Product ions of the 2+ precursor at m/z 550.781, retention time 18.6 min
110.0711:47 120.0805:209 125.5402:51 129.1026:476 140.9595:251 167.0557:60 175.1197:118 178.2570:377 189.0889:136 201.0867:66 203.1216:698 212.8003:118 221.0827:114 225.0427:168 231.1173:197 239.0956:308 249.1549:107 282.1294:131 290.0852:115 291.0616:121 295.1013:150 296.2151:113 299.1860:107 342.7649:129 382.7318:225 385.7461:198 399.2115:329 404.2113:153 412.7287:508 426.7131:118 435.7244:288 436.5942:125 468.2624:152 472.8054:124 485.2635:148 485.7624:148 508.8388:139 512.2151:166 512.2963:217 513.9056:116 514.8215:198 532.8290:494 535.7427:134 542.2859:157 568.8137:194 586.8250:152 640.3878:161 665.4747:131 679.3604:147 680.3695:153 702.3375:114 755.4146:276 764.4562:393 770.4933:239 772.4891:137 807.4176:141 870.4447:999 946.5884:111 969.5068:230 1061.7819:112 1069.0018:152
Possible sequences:
#1 MVDDKIHSR [99%]
Chemical formula: C45H77N15O15S; Protein: DNA-directed RNA polymerase II subunit RPB2 (POLR2B, P30876); Residues: 1054-1062; Taxon: Homo sapiens; Order not shown by the fragments: H7-S8
Peak labels: 110.0711 is H immonium, 175.1197 is y1, 203.1216 is a2, 231.1173 is b2, 399.2115 is y3, 426.7131 is y7-H2O 2+, 435.7244 is y7 2+, 485.2635 is y8 2+, 485.7624 is y8 2+ 13C, 512.2963 is y4, 640.3878 is y5, 702.3375 is b6, 755.4146 is y6, 870.4447 is y7, 969.5068 is y8

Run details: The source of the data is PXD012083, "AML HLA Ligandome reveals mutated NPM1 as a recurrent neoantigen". The sample was prepared from Homo sapiens. Conditions of this sample: clinical group: acute myeloid leukemia; extract: HLA-bound peptides (immunoprecipitation). Digestion protocol: none (no protease). Fragmentation was done with HCD.